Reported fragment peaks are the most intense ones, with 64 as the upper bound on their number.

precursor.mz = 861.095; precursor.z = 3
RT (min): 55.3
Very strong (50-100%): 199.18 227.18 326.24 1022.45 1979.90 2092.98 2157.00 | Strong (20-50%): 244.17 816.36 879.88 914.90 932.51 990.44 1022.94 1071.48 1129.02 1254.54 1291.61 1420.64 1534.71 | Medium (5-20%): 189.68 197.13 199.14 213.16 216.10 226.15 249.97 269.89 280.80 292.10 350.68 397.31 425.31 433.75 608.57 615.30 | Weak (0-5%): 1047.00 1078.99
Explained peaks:
816.36	y9
1254.54	y12
914.90	y17++
1022.45	y19++
2157.00	y20
1078.99	y20++
227.18	b2
326.24	b3
425.31	b4
1291.61	y13-CH4SO
1420.64	y14-CH4SO
1979.90	y19-CH4SO
2092.98	y20-CH4SO
199.18	a2
199.14	internal-VV
213.16	internal-IV
216.10	internal-SQ
Proposed sequence: LIVVLSQAC(cam)LETYKM(ox)NSGGPGGDR (90%)
Modifications: carbamidomethylation on C9 and oxidation on M15; Explained intensity: 66%; Backbone bonds with an ion: 7 of 23; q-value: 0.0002; Protein's organism: Candida albicans; Order taken from the database: S6-Q7, A8-T12, Y13-M15, N16-R24

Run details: Sample species: Candida albicans. Sample conditions: strain: T0; genotype: wild type; material: cells; medium: YPD; time: exponential phase (OD 1.0-1.5). Enzyme used for proteolysis: trypsin. Instrument: Q Exactive.